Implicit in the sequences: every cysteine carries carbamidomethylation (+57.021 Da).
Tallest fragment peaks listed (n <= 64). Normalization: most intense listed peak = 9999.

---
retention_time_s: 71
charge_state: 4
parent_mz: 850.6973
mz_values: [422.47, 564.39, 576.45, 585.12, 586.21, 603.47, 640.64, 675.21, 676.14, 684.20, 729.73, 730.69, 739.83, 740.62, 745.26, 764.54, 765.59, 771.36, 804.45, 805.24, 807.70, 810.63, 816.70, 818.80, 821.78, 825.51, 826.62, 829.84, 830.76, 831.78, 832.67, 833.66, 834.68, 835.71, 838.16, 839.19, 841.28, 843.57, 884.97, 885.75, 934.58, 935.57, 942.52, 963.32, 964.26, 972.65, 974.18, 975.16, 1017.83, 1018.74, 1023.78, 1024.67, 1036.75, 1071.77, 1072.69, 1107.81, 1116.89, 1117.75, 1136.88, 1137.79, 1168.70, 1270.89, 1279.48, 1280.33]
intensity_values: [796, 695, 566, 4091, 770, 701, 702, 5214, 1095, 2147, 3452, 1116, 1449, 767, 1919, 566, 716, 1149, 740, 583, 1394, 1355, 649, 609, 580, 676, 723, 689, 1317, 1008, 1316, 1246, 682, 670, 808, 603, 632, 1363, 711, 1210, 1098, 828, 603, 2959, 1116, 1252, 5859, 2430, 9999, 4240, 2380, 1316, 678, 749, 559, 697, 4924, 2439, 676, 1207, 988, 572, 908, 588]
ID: KRPEQPALATFAM[Oxidation]PDVPPAPTPVEPAVSVATAK
Probability: 90%
Mods: oxidation on M13
Formula: C153H247N39O46S
Calculated mass: 3398.7908 Da
Matched intensity: 46%
Bonds covered: 9 of 32
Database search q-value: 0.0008
Observed mass: 3398.760 Da
Ions assigned: 422.47 -> y9++; 576.45 -> y6+; 585.12 -> y12++; 675.21 -> y7+; 676.14 -> y7+ M+1; 684.20 -> y14++; 729.73 -> b13++; 807.70 -> b7+ or y17-H2O++; 816.70 -> y17++; 825.51 -> y9-H2O+; 843.57 -> y9+; 884.97 -> b16++; 963.32 -> y20-H2O++; 972.65 -> y10+; 1017.83 -> b19++; 1071.77 -> y11+; 1072.69 -> y11+ M+1; 1116.89 -> b21++; 1168.70 -> y12+; 1279.48 -> b24++

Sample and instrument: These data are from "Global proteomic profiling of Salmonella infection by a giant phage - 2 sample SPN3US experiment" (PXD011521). Protease for the digest: trypsin. Spectrometer: LTQ Orbitrap Velos. The fragment scans are low resolution (about ±0.5 m/z).